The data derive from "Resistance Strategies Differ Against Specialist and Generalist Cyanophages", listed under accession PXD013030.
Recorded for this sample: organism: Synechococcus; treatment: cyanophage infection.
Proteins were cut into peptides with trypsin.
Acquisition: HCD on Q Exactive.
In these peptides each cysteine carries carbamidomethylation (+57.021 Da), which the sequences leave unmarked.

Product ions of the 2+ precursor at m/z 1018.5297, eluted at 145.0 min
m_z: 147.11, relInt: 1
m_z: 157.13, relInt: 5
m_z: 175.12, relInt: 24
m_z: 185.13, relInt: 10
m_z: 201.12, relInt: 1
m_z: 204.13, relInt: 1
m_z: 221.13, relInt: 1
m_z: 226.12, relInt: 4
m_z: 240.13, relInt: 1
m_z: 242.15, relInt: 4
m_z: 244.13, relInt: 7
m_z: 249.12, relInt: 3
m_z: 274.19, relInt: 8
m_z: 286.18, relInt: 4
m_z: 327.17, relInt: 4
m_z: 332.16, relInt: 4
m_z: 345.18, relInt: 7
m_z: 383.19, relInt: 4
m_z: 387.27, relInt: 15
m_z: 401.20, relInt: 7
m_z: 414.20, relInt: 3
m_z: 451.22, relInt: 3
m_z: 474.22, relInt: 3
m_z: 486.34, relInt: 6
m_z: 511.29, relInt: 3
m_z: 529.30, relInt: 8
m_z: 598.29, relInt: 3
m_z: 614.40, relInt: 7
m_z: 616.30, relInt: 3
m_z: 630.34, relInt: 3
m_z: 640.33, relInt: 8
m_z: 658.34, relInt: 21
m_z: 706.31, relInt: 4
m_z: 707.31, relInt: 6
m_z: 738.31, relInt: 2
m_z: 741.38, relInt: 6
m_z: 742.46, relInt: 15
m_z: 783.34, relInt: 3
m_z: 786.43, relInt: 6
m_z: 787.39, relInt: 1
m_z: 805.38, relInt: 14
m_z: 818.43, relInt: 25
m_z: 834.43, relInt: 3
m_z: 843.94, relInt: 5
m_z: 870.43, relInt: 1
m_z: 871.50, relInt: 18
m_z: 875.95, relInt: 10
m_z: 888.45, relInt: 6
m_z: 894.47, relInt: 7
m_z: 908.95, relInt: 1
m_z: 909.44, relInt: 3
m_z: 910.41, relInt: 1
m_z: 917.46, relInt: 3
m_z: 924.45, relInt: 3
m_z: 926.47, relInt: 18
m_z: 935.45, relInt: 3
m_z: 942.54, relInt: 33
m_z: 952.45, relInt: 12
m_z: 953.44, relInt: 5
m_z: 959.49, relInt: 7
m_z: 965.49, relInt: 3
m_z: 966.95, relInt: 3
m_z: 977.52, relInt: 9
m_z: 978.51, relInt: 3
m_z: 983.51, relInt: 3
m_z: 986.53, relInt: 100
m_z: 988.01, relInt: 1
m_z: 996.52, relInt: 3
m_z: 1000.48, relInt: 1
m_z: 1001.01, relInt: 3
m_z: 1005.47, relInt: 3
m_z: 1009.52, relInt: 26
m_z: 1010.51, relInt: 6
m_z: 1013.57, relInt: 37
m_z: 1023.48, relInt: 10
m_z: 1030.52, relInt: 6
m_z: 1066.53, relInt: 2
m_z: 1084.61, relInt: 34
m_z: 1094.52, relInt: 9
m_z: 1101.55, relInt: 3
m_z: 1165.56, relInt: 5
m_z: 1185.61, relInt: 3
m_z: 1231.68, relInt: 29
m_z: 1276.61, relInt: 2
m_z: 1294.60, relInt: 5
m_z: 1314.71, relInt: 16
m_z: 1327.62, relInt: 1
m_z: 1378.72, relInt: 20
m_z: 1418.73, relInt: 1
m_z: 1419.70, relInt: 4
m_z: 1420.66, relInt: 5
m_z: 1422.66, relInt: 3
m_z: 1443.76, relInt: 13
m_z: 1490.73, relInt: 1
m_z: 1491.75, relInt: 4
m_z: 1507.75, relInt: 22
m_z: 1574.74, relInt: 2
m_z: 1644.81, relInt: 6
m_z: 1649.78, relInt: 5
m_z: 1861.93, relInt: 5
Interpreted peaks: {"175.12": "y1 +R", "274.19": "y2 +V", "387.27": "y3 +L", "486.34": "y4 +V", "614.40": "y5 +Q", "742.46": "y6 +Q", "871.50": "y7 +E", "942.54": "y8 +A", "1013.57": "y9 +A", "1084.61": "y10 +A", "1231.68": "y11 +F", "1378.72": "y12 +M(+15.99)", "1507.75": "y13 +E", "818.43": "y14++ +K", "875.95": "y15++ +D", "926.47": "y16++ +T", "185.13": "b2 +AL", "286.18": "b3 +T", "401.20": "b4 +D", "529.30": "b5 +K", "658.34": "b6 +E", "805.38": "b7 +M(+15.99)", "952.45": "b8 +F", "1023.48": "b9 +A", "1094.52": "b10 +A", "1165.56": "b11 +A", "1294.60": "b12 +E", "1422.66": "b13 +Q", "1649.78": "b15 +QV", "1861.93": "b17 +LV", "1314.71": "y12-CH4SO", "1443.76": "y13-CH4SO", "1490.73": "y13-NH3", "786.43": "y14-CH4SO++", "843.94": "y15-CH4SO++", "894.47": "y16-CH4SO++", "917.46": "y16-H2O++", "383.19": "b4-H2O", "511.29": "b5-H2O", "640.33": "b6-H2O", "741.38": "b7-CH4SO", "888.45": "b8-CH4SO", "1005.47": "b9-H2O", "1030.52": "b10-CH4SO", "157.13": "a2", "630.34": "a6", "924.45": "a8", "1066.53": "a10", "986.53": "parent-CH4SO++", "1009.52": "parent-H2O++", "244.13": "int DK", "327.17": "int TDK-H2O", "345.18": "int TDK", "474.22": "int TDKE"}
Candidate peptides:
1) ALTDKEM(+15.99)FAAAEQQVLVR (99%)
Modified residues: oxidation on M7
Formula: C88H146N24O29S
Theoretical neutral mass: 2035.0408 Da
Mass error: +2.0 ppm
Intensity explained: 83%
Cleavages seen: 16 of 17
Measured neutral mass: 2035.045 Da
Order taken from the database: A1-L2